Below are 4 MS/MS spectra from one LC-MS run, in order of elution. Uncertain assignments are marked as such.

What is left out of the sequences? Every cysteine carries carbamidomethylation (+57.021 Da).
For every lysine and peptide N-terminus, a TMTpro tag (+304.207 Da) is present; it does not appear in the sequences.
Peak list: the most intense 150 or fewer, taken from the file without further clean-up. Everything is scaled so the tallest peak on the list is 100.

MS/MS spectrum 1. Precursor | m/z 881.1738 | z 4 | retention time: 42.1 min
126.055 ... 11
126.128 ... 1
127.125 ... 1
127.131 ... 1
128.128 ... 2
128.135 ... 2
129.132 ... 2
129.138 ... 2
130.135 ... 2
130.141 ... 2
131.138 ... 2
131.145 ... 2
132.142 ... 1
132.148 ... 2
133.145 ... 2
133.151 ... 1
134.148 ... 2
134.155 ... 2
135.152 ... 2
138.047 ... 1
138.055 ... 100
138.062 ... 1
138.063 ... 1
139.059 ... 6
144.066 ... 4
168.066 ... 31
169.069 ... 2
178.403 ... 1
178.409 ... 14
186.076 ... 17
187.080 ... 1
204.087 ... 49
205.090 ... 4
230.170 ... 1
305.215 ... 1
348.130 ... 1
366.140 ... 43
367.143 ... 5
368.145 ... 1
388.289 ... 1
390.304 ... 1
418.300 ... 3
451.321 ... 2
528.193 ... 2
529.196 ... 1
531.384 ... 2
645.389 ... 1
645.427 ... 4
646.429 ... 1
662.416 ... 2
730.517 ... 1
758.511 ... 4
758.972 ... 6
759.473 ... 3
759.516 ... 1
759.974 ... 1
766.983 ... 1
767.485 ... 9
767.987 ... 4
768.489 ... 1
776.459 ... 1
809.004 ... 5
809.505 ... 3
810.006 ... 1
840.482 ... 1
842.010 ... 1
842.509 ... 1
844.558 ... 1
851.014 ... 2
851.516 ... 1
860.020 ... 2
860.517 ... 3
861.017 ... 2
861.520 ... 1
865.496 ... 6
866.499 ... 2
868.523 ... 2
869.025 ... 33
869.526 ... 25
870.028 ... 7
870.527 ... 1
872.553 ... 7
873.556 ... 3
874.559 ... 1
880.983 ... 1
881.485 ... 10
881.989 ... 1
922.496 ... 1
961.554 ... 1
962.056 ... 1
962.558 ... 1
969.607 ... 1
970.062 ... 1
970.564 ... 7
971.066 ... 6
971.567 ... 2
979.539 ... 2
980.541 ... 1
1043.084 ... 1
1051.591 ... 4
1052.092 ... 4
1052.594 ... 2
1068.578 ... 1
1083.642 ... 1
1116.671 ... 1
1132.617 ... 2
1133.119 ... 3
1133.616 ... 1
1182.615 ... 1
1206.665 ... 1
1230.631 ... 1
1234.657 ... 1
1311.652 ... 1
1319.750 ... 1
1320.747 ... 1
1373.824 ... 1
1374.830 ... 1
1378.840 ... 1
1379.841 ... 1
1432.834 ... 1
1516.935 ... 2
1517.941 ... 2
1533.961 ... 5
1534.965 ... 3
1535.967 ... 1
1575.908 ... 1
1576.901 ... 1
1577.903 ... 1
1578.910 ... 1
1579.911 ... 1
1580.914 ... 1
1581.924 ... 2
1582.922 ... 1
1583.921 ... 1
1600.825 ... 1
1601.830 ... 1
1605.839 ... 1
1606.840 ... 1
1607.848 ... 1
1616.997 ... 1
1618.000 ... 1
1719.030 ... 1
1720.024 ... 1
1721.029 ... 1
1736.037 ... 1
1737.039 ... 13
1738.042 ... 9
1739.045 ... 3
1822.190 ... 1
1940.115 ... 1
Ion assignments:
138.055,ox HexNAc fragment
204.087,ox HexNAc
366.140,ox HexHexNAc
869.025,Y1 2+
168.066,ox HexNAc-2H2O
869.526,Y1 2+ isotope
186.076,ox HexNAc-H2O
1737.039,Y1
1738.042,Y1 isotope
767.485,Y0 2+
872.553,b5
870.028,Y1 2+ 2nd isotope
970.564,Y2 2+
139.059,ox HexNAc fragment isotope
971.066,Y2 2+ isotope
367.143,ox HexHexNAc isotope
1533.961,Y0
767.987,Y0 2+ isotope
1051.591,Y3 2+
1052.092,Y3 2+ isotope
144.066,ox HexNAc fragment
758.511,b4
205.090,ox HexNAc isotope
645.427,b3
1133.119,Y4 2+ isotope
418.300,b1
1534.965,Y0 isotope
1739.045,Y1 2nd isotope
873.556,b5 isotope
451.321,y1
1132.617,Y4 2+
169.069,ox HexNAc-2H2O isotope
971.567,Y2 2+ 2nd isotope
134.148,tag reporter
129.132,tag reporter
1052.594,Y3 2+ 2nd isotope
528.193,ox Hex2HexNAc
133.145,tag reporter
128.135,tag reporter
130.135,tag reporter
662.416,y3
128.128,tag reporter
134.155,tag reporter
531.384,b2
129.138,tag reporter
131.138,tag reporter
132.148,tag reporter
135.152,tag reporter
130.141,tag reporter
131.145,tag reporter
132.142,tag reporter
126.128,tag reporter
133.151,tag reporter
127.125,tag reporter
127.131,tag reporter
305.215,whole tag
187.080,ox HexNAc-H2O isotope
870.527,Y1 2+ 3rd isotope
768.489,Y0 2+ 2nd isotope
646.429,b3 isotope
368.145,ox HexHexNAc 2nd isotope
1535.967,Y0 2nd isotope
844.558,a5
759.516,b4 isotope
874.559,b5 2nd isotope
1133.616,Y4 2+ 2nd isotope
529.196,ox Hex2HexNAc isotope
730.517,a4
Sequence: LLNINPN[+1987.7138]K (90%)
Elemental formula: C133[13C]14H247N19[15N]4O73 | Precursor mass error: -0.4 ppm | Share of listed intensity explained: 79% | Protein match: Lysosome-associated membrane glycoprotein 1 (LAMP1, P11279)

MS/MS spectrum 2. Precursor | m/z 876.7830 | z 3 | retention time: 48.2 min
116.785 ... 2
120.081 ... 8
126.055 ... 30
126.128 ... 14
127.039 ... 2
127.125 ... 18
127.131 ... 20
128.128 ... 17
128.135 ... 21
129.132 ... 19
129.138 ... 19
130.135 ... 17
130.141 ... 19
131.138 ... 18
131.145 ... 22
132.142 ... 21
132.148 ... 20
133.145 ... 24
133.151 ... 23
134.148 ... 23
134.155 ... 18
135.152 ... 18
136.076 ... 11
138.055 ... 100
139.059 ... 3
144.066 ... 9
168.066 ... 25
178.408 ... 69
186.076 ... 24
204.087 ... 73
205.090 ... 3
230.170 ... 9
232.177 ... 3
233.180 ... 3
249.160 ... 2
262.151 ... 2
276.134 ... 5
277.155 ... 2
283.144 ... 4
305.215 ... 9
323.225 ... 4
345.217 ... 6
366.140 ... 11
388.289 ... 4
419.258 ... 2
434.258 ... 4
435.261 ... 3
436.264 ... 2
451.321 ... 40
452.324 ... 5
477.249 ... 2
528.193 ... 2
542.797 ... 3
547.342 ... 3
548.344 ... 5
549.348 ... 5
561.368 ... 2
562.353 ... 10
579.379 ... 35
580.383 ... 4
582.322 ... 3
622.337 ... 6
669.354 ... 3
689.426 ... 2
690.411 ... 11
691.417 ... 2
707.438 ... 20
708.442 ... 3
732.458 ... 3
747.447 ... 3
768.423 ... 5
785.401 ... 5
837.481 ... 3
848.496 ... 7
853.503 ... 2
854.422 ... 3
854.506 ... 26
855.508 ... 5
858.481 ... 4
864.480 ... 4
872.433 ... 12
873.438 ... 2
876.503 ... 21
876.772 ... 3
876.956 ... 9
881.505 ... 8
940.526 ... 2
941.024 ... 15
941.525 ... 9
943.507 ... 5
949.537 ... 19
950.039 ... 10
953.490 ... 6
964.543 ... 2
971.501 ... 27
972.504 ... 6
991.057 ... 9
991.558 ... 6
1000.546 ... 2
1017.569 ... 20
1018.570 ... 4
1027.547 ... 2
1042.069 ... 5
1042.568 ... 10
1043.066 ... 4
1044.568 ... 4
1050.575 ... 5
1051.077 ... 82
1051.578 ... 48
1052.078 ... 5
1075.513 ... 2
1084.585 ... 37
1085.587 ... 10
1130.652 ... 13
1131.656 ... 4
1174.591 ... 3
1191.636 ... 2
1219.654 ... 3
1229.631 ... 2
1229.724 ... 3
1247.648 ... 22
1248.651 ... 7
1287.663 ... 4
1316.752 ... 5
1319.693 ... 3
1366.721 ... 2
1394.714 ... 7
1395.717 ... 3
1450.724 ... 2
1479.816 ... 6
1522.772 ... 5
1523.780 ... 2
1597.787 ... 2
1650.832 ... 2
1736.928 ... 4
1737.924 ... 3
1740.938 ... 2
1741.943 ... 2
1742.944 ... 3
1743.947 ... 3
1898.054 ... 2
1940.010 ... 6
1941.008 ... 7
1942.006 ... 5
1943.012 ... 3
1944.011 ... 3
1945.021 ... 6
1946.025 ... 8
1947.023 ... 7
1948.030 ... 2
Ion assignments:
138.055,ox HexNAc fragment
1051.077,Y1 2+
204.087,ox HexNAc
1051.578,Y1 2+ isotope
451.321,y1
579.379,y2
854.506,y4
168.066,ox HexNAc-2H2O
186.076,ox HexNAc-H2O
133.145,tag reporter
134.148,tag reporter
133.151,tag reporter
131.145,tag reporter
132.142,tag reporter
128.135,tag reporter
132.148,tag reporter
707.438,y3
127.131,tag reporter
1017.569,y5
949.537,Y0 2+
129.132,tag reporter
130.141,tag reporter
129.138,tag reporter
131.138,tag reporter
135.152,tag reporter
127.125,tag reporter
134.155,tag reporter
128.128,tag reporter
130.135,tag reporter
126.128,tag reporter
1130.652,y6
366.140,ox HexHexNAc
136.076,imm(Y)
690.411,y3-NH3
562.353,y2-NH3
950.039,Y0 2+ isotope
305.215,whole tag
144.066,ox HexNAc fragment
881.505,b5
120.081,imm(F)
1479.816,y9
1316.752,y8
855.508,y4 isotope
1052.078,Y1 2+ 2nd isotope
276.134,internal-FQ
768.423,b4
452.324,y1 isotope
1044.568,b6
864.480,b5-NH3
1018.570,y5 isotope
1131.656,y6 isotope
580.383,y2 isotope
139.059,ox HexNAc fragment isotope
205.090,ox HexNAc isotope
708.442,y3 isotope
582.322,b2
669.354,b3
1229.724,y7
1319.693,b8
837.481,y4-NH3
419.258,b1
1027.547,b6-NH3
1000.546,y5-NH3
1898.054,Y0
561.368,y2-H2O
249.160,internal-LY-CO
689.426,y3-H2O
528.193,ox Hex2HexNAc
691.417,y3-NH3 isotope
1191.636,b7
277.155,internal-LY
Sequence: N[+730.2644]YSVLYFQQK (90%)
Elemental formula: C105[13C]14H184N18[15N]4O43 | Precursor mass error: +1.3 ppm | Share of listed intensity explained: 67% | Protein match: Lysosomal Pro-X carboxypeptidase (PRCP, P42785)

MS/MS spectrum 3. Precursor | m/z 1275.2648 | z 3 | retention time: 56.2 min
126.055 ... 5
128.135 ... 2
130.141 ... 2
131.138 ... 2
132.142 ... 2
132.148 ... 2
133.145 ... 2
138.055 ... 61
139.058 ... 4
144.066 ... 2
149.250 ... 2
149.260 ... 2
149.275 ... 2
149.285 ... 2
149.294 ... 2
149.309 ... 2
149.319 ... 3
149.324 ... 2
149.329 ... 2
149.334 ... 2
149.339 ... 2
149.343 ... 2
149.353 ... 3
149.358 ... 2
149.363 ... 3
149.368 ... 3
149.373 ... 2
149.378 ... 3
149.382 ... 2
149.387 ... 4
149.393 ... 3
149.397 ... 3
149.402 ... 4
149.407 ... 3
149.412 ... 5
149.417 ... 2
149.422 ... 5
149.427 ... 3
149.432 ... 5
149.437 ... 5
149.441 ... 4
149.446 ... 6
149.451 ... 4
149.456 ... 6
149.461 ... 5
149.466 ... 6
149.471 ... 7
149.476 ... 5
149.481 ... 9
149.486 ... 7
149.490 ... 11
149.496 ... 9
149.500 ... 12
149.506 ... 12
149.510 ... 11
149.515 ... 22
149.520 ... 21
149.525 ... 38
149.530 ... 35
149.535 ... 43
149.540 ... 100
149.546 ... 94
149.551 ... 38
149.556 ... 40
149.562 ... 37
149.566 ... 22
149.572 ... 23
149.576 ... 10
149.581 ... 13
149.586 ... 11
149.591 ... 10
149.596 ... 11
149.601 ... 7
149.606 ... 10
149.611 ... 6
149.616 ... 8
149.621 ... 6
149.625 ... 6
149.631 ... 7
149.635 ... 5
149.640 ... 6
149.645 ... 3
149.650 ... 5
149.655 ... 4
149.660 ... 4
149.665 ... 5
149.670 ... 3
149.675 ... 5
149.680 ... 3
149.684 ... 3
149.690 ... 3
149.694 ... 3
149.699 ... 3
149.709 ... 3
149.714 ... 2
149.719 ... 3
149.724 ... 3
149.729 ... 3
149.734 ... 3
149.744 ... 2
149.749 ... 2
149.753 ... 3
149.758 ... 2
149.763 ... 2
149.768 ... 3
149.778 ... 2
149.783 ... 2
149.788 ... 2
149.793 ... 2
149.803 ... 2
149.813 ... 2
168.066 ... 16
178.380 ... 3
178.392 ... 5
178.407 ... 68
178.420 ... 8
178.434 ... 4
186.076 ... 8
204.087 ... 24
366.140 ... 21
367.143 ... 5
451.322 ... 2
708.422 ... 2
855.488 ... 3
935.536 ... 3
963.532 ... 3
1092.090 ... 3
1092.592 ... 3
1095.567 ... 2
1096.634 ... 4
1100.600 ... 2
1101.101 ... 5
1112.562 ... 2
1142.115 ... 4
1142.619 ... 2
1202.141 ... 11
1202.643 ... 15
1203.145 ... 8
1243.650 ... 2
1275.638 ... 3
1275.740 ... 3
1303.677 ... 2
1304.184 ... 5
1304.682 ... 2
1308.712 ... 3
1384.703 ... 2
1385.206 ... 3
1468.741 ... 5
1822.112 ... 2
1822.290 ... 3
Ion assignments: none made
Sequence: no peptide assigned

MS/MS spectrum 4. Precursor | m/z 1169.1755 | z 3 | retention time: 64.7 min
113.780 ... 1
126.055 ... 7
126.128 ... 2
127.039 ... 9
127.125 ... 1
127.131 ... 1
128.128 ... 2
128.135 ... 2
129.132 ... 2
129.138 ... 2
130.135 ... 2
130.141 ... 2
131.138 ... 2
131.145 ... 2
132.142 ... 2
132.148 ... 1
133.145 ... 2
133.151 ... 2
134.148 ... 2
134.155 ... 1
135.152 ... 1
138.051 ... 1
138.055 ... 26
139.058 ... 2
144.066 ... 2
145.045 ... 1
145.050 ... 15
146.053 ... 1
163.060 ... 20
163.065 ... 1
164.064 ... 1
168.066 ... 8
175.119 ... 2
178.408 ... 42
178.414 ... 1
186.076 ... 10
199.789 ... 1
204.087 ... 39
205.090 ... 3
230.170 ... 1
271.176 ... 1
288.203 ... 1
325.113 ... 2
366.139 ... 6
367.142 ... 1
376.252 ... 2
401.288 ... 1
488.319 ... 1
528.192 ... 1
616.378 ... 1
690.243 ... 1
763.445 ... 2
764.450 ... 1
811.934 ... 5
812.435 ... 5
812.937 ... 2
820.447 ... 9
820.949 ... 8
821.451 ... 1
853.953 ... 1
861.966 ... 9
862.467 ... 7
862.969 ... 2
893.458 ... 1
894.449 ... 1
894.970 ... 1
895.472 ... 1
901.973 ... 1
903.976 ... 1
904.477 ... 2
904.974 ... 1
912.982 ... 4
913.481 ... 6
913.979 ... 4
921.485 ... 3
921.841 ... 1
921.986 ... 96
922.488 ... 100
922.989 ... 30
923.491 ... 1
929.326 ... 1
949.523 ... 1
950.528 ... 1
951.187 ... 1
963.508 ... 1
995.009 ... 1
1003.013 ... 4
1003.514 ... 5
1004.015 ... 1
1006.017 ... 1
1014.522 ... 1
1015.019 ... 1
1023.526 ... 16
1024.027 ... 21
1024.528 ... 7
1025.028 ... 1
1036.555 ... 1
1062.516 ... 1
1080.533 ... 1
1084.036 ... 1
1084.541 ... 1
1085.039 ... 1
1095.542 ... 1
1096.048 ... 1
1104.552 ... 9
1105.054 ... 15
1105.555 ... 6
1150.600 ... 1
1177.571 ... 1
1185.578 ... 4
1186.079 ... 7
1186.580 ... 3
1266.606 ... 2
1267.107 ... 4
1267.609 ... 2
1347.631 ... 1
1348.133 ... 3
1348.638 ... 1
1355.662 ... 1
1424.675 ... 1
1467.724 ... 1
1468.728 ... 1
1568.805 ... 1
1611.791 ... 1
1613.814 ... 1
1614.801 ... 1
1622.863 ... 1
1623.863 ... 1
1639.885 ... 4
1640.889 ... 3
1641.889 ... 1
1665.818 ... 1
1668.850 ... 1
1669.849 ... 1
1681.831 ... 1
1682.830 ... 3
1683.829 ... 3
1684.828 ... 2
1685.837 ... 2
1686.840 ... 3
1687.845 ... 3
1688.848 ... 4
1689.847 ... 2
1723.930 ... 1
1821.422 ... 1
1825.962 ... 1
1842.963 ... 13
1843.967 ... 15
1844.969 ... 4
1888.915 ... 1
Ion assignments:
922.488,Y1 2+ isotope
921.986,Y1 2+
204.087,ox HexNAc
922.989,Y1 2+ 2nd isotope
138.055,ox HexNAc fragment
1024.027,Y2 2+ isotope
1023.526,Y2 2+
1105.054,Y3 2+ isotope
1843.967,Y1 isotope
1842.963,Y1
186.076,ox HexNAc-H2O
820.447,Y0 2+
1104.552,Y3 2+
168.066,ox HexNAc-2H2O
820.949,Y0 2+ isotope
1024.528,Y2 2+ 2nd isotope
1186.079,Y4 2+ isotope
366.139,ox HexHexNAc
1105.555,Y3 2+ 2nd isotope
1185.578,Y4 2+
1267.107,Y5 2+ isotope
1844.969,Y1 2nd isotope
1639.885,Y0
1186.580,Y4 2+ 2nd isotope
1640.889,Y0 isotope
205.090,ox HexNAc isotope
175.119,y1
1266.606,Y5 2+
763.445,y6
1267.609,Y5 2+ 2nd isotope
130.135,tag reporter
131.138,tag reporter
126.128,tag reporter
130.141,tag reporter
129.138,tag reporter
132.142,tag reporter
128.128,tag reporter
376.252,b1
131.145,tag reporter
129.132,tag reporter
133.151,tag reporter
144.066,ox HexNAc fragment
133.145,tag reporter
128.135,tag reporter
139.058,ox HexNAc fragment isotope
134.148,tag reporter
127.125,tag reporter
127.131,tag reporter
616.378,y5
528.192,ox Hex2HexNAc
488.319,y4
135.152,tag reporter
764.450,y6 isotope
134.155,tag reporter
1036.555,y8
132.148,tag reporter
923.491,Y1 2+ 3rd isotope
288.203,y2
821.451,Y0 2+ 2nd isotope
367.142,ox HexHexNAc isotope
1025.028,Y2 2+ 3rd isotope
1641.889,Y0 2nd isotope
Sequence: AN[+1864.6342]NSWFQSILR as its M+1 isotope (90%)
Elemental formula: C138[13C]7H231N21[15N]2O75 | Share of listed intensity explained: 70% | Protein match: Nicastrin (NCSTN, Q92542)

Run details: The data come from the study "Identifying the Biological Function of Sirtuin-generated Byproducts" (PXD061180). Sample from Homo sapiens. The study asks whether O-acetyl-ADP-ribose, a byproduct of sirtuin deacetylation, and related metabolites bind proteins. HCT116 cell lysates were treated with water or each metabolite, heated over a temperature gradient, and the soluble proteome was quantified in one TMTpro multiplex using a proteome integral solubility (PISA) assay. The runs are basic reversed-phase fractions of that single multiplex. Sample conditions: strain: HCT116; material: cell lysate; extract: soluble fraction after 48-58 °C heat gradient; multiplexed treatments: water control, O-acetyl-ADP-ribose, ADP-ribose, nicotinamide, NAD, AMP (1 mM each). Enzymatic digestion was performed using trypsin. The instrument was Orbitrap Fusion Lumos, and the fragmentation method was HCD.